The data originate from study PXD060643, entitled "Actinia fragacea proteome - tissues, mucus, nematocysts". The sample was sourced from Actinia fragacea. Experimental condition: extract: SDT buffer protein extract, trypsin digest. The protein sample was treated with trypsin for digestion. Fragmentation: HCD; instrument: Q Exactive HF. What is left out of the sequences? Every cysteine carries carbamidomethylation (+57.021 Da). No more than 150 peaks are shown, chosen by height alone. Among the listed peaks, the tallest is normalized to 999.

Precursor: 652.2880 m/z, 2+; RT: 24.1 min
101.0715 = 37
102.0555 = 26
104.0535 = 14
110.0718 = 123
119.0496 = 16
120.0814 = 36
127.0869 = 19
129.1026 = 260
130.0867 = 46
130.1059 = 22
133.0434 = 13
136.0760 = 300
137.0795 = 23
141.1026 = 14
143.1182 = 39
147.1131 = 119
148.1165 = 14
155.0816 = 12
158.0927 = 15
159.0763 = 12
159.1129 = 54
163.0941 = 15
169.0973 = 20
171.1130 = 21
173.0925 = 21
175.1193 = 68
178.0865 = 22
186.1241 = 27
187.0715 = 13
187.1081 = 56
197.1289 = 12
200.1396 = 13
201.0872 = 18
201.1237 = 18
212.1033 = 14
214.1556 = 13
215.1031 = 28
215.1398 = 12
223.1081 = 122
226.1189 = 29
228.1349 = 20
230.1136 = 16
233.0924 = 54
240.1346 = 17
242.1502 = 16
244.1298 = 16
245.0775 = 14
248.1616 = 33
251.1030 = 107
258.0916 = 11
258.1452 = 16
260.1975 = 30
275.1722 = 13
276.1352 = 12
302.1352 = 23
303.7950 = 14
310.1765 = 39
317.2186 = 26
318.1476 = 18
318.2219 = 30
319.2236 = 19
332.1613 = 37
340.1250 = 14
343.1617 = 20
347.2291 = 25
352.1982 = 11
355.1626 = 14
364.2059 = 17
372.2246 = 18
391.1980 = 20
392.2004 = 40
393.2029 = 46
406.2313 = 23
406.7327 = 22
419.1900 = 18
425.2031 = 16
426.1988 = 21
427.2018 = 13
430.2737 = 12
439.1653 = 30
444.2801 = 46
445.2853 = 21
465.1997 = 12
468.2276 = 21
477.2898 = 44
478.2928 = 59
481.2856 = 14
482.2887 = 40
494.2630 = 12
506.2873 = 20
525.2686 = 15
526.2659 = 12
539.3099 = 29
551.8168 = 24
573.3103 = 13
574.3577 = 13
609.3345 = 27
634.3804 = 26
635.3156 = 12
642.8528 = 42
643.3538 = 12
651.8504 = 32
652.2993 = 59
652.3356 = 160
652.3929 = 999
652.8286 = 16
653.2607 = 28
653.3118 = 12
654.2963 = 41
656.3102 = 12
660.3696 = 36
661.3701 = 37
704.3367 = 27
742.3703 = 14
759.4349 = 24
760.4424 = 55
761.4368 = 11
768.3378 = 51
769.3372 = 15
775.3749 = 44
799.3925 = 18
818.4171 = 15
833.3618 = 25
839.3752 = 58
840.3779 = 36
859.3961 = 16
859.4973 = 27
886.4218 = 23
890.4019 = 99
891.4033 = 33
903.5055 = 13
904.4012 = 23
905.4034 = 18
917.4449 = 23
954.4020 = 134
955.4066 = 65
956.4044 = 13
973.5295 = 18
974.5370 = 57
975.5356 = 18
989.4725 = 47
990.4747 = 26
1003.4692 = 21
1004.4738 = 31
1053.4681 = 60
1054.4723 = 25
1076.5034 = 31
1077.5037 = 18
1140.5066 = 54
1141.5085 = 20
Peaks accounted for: immonium M = 104.0535; y1-H2O+ = 129.1026; y1-NH3+ = 130.0867; y1-H2O+ isotope = 130.1059; immonium C(cam) = 133.0434; immonium Y = 136.0760; immonium Y isotope = 137.0795; y1+ = 147.1131; y1+ isotope = 148.1165; a2+ = 223.1081; b2-H2O+ = 233.0924; b2+ = 251.1030; y2+ = 260.1975; int(SVD) = 302.1352; b3-H2O+ = 332.1613; y3+ = 347.2291; b4+ = 465.1997; y4+ = 494.2630; y5+ = 654.2963; y6-CH4SO+ = 704.3367; y6+ = 768.3378; y6+ isotope = 769.3372; y7-CH4SO+ = 775.3749; y7+ = 839.3752; y7+ isotope = 840.3779; y8-CH4SO+ = 890.4019; y8-CH4SO+ isotope = 891.4033; y8+ = 954.4020; y8+ isotope = 955.4066; y8+ 2nd isotope = 956.4044; y9-CH4SO+ = 989.4725; y9-CH4SO+ isotope = 990.4747; y9+ = 1053.4681; y9+ isotope = 1054.4723; y10-CH4SO+ = 1076.5034; y10-CH4SO+ isotope = 1077.5037; y10+ = 1140.5066; y10+ isotope = 1141.5085
Peptide call: YSVDANCM(+15.99)SIK 99%
Modified residues: oxidation on M8 | Elemental formula: C53H86N14O20S2 | Calculated monoisotopic mass: 1302.5584 Da | Mass error: +2.3 ppm | Share of listed intensity explained: 36% | Bonds covered: 10 of 10 | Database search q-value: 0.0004 | Protein match: Fasciclin-2-like isoform X1 (LOC116302270, A0A6P8ILU3)